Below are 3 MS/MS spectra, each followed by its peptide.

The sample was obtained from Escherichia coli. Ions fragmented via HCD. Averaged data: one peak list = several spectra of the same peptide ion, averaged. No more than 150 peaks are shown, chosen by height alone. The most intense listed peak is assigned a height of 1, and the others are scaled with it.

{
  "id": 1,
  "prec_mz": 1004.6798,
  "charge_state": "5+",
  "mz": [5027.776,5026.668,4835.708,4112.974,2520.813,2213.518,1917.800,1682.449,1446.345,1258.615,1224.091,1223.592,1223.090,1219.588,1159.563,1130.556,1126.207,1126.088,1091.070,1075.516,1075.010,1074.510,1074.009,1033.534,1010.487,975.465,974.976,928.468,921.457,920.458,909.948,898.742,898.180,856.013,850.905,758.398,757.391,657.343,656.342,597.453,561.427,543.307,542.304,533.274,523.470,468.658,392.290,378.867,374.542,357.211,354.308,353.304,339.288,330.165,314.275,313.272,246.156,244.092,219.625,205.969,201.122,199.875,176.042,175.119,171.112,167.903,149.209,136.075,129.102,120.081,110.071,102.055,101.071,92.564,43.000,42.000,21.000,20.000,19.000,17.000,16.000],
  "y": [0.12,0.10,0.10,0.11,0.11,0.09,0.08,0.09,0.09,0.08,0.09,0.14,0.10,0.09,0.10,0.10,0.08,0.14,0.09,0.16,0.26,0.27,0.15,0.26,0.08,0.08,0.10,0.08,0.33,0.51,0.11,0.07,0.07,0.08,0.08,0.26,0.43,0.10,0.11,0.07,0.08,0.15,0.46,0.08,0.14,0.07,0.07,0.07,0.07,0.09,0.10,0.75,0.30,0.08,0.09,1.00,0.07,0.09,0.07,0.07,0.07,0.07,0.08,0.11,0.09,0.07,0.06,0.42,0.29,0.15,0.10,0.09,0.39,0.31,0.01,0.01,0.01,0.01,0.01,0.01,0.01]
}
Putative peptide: VKEVVDFC[+57.0215]HRFDVSVEAELGQLGGQEDDVQVN[+0.9840]EADALYTNPAQAR [90%]
Formula: C215H332N60O77S
Monoisotopic mass: 5018.3628 Da
Backbone bonds with an ion: 12 of 44
Protein match: D-tagatose-1,6-bisphosphate aldolase subunit GatY (gatY, P0C8J6)
Protein's organism: Escherichia coli
Annotation: 175.119 [y1], 246.156 [y2], 542.304 [y5], 656.342 [y6], 757.391 [y7], 920.458 [y8], 1033.534 [y9], 1219.588 [y11], 357.211 [b3], 1074.009 [b18²⁺], 1130.556 [b19²⁺], 1223.090 [b21²⁺], 850.905 [b14-H2O²⁺], 101.071 [imm(Q)], 102.055 [imm(E)], 110.071 [imm(H)], 120.081 [imm(F)], 136.075 [imm(Y)], 543.307 [y5+i], 657.343 [y6+i], 758.398 [y7+i], 921.457 [y8+i], 1074.510 [b18²⁺+i], 1075.010 [b18²⁺+2i], 1075.516 [b18²⁺+3i], 1223.592 [b21²⁺+i], 1224.091 [b21²⁺+2i]

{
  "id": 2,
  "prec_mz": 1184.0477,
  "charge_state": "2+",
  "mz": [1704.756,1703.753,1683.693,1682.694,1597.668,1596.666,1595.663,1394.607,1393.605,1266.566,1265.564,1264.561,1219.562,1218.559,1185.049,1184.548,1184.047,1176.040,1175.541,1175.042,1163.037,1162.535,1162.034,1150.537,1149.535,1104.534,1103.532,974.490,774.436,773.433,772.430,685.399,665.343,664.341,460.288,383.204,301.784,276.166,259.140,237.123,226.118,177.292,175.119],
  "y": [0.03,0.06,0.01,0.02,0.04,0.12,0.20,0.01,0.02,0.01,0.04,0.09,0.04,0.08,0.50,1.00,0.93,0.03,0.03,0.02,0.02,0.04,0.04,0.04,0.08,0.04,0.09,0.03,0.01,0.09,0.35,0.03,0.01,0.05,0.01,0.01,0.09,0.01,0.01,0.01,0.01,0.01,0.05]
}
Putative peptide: TYSGVRPLC[+57.0215]DDESDSPQAITR [90%]
Formula: C97H155N29O38S
Monoisotopic mass: 2366.0809 Da
Backbone bonds with an ion: 9 of 20
Protein match: Aerobic glycerol-3-phosphate dehydrogenase (glpD, P13035)
Protein's organism: Escherichia coli
Annotation: 175.119 [y1], 276.166 [y2], 460.288 [y4], 685.399 [y6], 772.430 [y7], 974.490 [y9], 1103.532 [y10], 1218.559 [y11], 1703.753 [y15], 664.341 [b6], 1149.535 [b10], 1264.561 [b11], 1393.605 [b12], 1595.663 [b14], 1682.694 [b15], 259.140 [y2-NH3], 237.123 [a2], 1175.042 [p-H2O²⁺], 1184.047 [p²⁺], 226.118 [int. PQ], 665.343 [b6+i], 773.433 [y7+i], 774.436 [y7+2i], 1104.534 [y10+i], 1150.537 [b10+i], 1175.541 [p-H2O²⁺+i], 1176.040 [p-H2O²⁺+2i], 1184.548 [p²⁺+i], 1185.049 [p²⁺+2i], 1219.562 [y11+i], 1265.564 [b11+i], 1266.566 [b11+2i], 1394.607 [b12+i], 1596.666 [b14+i], 1597.668 [b14+2i], 1683.693 [b15+i], 1704.756 [y15+i]

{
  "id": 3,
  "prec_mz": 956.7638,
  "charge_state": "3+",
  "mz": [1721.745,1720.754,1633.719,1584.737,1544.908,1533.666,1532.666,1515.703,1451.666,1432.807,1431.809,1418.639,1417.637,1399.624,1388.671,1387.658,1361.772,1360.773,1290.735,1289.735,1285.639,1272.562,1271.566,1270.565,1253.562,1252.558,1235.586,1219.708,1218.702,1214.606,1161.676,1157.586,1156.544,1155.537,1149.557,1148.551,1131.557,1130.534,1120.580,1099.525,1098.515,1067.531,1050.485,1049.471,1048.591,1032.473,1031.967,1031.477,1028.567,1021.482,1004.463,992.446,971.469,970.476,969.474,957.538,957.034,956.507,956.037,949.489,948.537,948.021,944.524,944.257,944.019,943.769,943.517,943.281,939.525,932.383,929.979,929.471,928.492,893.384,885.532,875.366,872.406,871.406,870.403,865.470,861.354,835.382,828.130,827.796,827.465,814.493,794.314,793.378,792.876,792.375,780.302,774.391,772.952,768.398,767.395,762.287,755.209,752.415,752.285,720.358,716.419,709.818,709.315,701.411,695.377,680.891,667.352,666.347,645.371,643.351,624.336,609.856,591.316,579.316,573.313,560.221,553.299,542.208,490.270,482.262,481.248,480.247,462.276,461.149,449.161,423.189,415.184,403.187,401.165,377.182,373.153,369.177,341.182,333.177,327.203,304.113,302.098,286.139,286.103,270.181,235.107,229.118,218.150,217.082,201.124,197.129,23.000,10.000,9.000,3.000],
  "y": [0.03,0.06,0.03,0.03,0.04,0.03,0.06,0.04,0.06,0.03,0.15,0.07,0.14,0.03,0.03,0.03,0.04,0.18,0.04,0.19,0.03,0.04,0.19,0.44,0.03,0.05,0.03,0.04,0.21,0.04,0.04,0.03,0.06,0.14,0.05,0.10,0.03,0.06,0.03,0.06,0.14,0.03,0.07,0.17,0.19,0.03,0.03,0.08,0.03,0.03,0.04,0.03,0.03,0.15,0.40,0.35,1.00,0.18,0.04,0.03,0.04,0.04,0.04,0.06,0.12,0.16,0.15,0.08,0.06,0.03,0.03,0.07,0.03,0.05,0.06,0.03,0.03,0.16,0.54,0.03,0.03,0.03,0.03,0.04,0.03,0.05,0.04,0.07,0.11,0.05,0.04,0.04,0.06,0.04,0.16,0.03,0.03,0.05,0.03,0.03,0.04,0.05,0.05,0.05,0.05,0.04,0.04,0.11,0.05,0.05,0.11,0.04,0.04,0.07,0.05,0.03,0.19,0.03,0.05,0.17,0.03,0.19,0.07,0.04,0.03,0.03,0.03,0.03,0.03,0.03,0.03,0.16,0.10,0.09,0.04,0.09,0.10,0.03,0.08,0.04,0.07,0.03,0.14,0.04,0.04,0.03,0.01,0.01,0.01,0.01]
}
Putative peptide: VLGYTEDDVVSTDFN[+0.9840]GEVC[+57.0215]TSVFDAK [90%]
Formula: C124H186N28O48S
Monoisotopic mass: 2867.2695 Da
Backbone bonds with an ion: 9 of 25
Protein match: Glyceraldehyde-3-phosphate dehydrogenase A (gapA, P0A9B2)
Protein's organism: Escherichia coli
Annotation: 218.150 [y2], 333.177 [y3], 480.247 [y4], 579.316 [y5], 666.347 [y6], 767.395 [y7], 1155.537 [y10], 270.181 [b3], 893.384 [b8], 201.124 [y2-NH3], 481.248 [y4+i], 667.352 [y6+i], 768.398 [y7+i], 1156.544 [y10+i]